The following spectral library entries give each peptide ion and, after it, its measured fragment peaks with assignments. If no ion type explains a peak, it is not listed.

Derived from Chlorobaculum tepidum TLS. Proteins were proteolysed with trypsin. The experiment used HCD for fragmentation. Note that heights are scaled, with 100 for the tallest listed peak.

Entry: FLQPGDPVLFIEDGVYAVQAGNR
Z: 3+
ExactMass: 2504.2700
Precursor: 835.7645
peakList:
- m_z: 197.128
  rel: 12
  annotation: "PV internal"
- m_z: 207.112
  rel: 6
  annotation: "YA-CO internal"
- m_z: 215.139
  rel: 6
  annotation: "IE-CO internal"
- m_z: 228.134
  rel: 5
  annotation: "VQ internal"
- m_z: 233.164
  rel: 34
  annotation: "a2"
- m_z: 235.107
  rel: 7
  annotation: "YA internal"
- m_z: 242.149
  rel: 6
  annotation: "LQ internal"
- m_z: 243.134
  rel: 4
  annotation: "IE internal"
- m_z: 261.159
  rel: 28
  annotation: "b2"
- m_z: 270.108
  rel: 16
  annotation: "PGD internal"
- m_z: 289.162
  rel: 4
  annotation: "y2"
- m_z: 299.170
  rel: 5
  annotation: "AVQ internal"
- m_z: 310.212
  rel: 17
  annotation: "PVL internal"
- m_z: 334.175
  rel: 7
  annotation: "VYA internal"
- m_z: 346.183
  rel: 13
  annotation: "y3"
- m_z: 358.161
  rel: 5
  annotation: "IED internal"
- m_z: 367.162
  rel: 6
  annotation: "PGDP internal"
- m_z: 389.218
  rel: 20
  annotation: "b3"
- m_z: 400.194
  rel: 6
  annotation: "y4-NH3"
- m_z: 417.220
  rel: 23
  annotation: "y4"
- m_z: 457.280
  rel: 12
  annotation: "PVLF internal"
- m_z: 466.229
  rel: 19
  annotation: "PGDPV internal"
- m_z: 528.251
  rel: 6
  annotation: "y5-NH3"
- m_z: 545.279
  rel: 30
  annotation: "y5"
- m_z: 579.314
  rel: 20
  annotation: "PGDPVL internal"
- m_z: 644.347
  rel: 38
  annotation: "y6"
- m_z: 715.384
  rel: 54
  annotation: "y7"
- m_z: 854.439
  rel: 18
  annotation: "b8"
- m_z: 861.422
  rel: 6
  annotation: "y8-NH3"
- m_z: 878.447
  rel: 100
  annotation: "y8"
- m_z: 967.525
  rel: 20
  annotation: "b9"
- m_z: 977.513
  rel: 9
  annotation: "y9"
- m_z: 1034.536
  rel: 29
  annotation: "y10"
- m_z: 1114.590
  rel: 16
  annotation: "b10"
- m_z: 1149.562
  rel: 26
  annotation: "y11"
- m_z: 1260.593
  rel: 5
  annotation: "y12-H2O"
- m_z: 1278.607
  rel: 25
  annotation: "y12"
- m_z: 1391.690
  rel: 11
  annotation: "y13"
- m_z: 1538.761
  rel: 6
  annotation: "y14"
Conf.: high, 99%